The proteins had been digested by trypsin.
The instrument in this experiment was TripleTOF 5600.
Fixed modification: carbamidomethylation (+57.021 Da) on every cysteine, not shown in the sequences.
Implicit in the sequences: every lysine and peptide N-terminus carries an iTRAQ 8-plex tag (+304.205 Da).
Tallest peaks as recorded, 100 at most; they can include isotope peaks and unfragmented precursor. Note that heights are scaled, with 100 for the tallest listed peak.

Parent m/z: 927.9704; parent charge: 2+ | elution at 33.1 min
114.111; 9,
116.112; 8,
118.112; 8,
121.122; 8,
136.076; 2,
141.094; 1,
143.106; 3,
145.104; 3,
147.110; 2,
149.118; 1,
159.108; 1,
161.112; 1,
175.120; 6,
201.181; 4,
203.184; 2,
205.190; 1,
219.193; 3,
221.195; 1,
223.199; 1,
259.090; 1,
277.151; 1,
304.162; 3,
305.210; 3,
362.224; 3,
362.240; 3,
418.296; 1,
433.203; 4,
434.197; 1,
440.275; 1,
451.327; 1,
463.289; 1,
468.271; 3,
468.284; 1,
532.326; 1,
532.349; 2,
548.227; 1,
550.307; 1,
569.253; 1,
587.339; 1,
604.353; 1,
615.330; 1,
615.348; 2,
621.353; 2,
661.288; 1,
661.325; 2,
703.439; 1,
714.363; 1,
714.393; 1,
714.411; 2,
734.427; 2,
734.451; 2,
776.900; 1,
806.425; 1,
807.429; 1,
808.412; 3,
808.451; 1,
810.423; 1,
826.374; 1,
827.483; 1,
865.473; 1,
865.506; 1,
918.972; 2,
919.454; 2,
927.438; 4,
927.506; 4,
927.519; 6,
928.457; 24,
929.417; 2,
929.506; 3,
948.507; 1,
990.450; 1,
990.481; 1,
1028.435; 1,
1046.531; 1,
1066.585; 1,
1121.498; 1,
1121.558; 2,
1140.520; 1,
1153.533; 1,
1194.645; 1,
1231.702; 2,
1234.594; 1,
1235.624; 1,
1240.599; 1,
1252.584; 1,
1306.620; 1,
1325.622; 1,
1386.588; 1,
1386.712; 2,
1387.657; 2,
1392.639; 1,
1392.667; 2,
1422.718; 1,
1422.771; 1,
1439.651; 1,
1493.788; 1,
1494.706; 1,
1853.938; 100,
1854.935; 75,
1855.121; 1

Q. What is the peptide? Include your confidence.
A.
#1 GTSALMTVELDEER [0.99]

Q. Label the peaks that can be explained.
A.
175.120	y1
304.162	y2
433.203	y3
548.227	y4
661.325	y5
990.481	y8
1121.498	y9
1234.594	y10
1392.667	y12
362.240	b1
463.289	b2
550.307	b3
621.353	b4
734.427	b5
865.473	b6
1194.645	b9
1422.771	b11
948.507	b7-18
918.972	precursor-18^2
919.454	precursor-17^2
1854.935	precursor
305.210	intact tag
114.111	reporter
116.112	reporter
118.112	reporter
121.122	reporter